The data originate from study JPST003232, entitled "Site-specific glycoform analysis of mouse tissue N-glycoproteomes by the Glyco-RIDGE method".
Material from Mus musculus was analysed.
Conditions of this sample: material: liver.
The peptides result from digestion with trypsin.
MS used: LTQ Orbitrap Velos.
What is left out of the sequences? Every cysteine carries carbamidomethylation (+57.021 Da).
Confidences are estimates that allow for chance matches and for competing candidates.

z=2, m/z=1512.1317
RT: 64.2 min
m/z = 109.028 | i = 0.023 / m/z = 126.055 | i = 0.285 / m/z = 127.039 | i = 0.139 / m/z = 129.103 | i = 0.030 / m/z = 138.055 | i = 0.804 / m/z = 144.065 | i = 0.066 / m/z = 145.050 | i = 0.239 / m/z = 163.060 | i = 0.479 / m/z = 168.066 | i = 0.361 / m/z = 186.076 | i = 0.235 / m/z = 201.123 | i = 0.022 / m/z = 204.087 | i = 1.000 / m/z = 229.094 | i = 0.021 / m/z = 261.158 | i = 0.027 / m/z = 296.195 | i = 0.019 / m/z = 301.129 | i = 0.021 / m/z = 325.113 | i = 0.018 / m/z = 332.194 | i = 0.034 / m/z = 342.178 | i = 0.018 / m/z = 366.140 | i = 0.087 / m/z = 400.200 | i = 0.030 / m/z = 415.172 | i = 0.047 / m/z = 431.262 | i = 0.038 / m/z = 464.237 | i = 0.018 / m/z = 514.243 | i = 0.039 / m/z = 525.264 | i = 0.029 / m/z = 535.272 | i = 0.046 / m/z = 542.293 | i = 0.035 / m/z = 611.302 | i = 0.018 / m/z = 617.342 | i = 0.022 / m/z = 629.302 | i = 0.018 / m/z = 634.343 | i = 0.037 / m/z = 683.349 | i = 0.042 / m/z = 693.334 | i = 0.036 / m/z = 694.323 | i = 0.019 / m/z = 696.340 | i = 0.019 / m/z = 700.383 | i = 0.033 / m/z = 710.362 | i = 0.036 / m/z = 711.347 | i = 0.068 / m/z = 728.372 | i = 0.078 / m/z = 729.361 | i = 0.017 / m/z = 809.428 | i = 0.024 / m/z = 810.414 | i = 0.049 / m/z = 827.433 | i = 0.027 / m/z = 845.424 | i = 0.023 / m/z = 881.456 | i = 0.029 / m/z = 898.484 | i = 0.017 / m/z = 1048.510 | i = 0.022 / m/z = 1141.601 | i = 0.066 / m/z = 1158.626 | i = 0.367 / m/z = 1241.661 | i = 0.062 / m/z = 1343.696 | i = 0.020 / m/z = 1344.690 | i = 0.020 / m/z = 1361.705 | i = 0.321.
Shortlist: {"VTINNWVAN[+1864.6342]K": "90%"}
Modified residues: an N-glycan of composition HexNAc2Hex9 on N9 | Formula: C122H199N17O70 | Intensity explained: 71% | Organism: Mus musculus | Observed mass: 3022.249 Da
Fragment annotation: y1-18 = 129.103 | HexNAc fragment = 138.055 | HexNAc fragment = 144.065 | HexNAc-2H2O = 168.066 | HexNAc-H2O = 186.076 | b2 = 201.123 | HexNAc = 204.087 | int(NN) = 229.094 | y2 = 261.158 | b3-18 = 296.195 | int(NW) = 301.129 | y3 = 332.194 | int(INN) = 342.178 | HexHexNAc = 366.140 | int(NWV) = 400.200 | int(NNW) = 415.172 | y4 = 431.262 | int(NNWV) = 514.243 | b5-17 = 525.264 | b5 = 542.293 | y5 = 617.342 | a6 = 700.383 | b6-18 = 710.362 | b6-17 = 711.347 | b6 = 728.372 | b7-18 = 809.428 | b7-17 = 810.414 | b7 = 827.433 | y7 = 845.424 | b8-17 = 881.456 | b8 = 898.484 | Y0 = 1158.626 | Y1 = 1361.705